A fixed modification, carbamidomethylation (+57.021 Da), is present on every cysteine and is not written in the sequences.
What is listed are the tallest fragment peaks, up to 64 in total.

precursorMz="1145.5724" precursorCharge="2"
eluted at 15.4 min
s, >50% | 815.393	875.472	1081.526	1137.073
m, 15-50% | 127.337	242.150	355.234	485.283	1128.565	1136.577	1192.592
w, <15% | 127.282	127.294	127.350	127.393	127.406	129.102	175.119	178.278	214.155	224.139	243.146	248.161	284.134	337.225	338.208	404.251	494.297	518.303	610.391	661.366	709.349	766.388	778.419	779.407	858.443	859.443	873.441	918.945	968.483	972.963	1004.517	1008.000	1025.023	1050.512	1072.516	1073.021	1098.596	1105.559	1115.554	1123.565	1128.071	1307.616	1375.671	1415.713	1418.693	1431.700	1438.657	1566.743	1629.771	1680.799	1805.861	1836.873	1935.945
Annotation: y2 +TK 248.161 | y4 +GV 404.251 | y6 +AW 661.366 | y8 +PD 873.441 | y13 1431.700 | y16 +PYN 1805.861 | b5 485.283 | b8 +PYN 859.443 | b13++ 709.349 | b15 +PD 1629.771 | b15++ 815.393 | b20++ 1072.516 | y1-H2O 129.102 | y17-NH3++ 972.963 | p-H2O++ 1136.577 | p-NH3++ 1137.073 | b20++ 13C 1073.021
Match: IASGRPYNPSMSRPDAWGVTK, 90%
PTMs: none
Chemical formula: C100H156N30O30S
Mass error: -1.0 ppm
Intensity explained: 38%
Cleavages seen: 7 of 20
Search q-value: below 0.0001
From protein: Betaine--homocysteine S-methyltransferase 1 (Bhmt, O35490)
Taxon: Mus musculus
Order not fixed by the main ion series: I1-R5, P6-N8, P9-R13, P14-D15, A16-W17, G18-V19

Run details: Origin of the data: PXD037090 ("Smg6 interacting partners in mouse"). The sample derives from Mus musculus. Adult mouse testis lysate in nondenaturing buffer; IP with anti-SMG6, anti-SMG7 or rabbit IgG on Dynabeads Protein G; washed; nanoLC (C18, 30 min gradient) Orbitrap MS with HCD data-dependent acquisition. The proteins underwent trypsin digestion. Instrument used: LTQ Orbitrap Elite. Fragmentation used: HCD.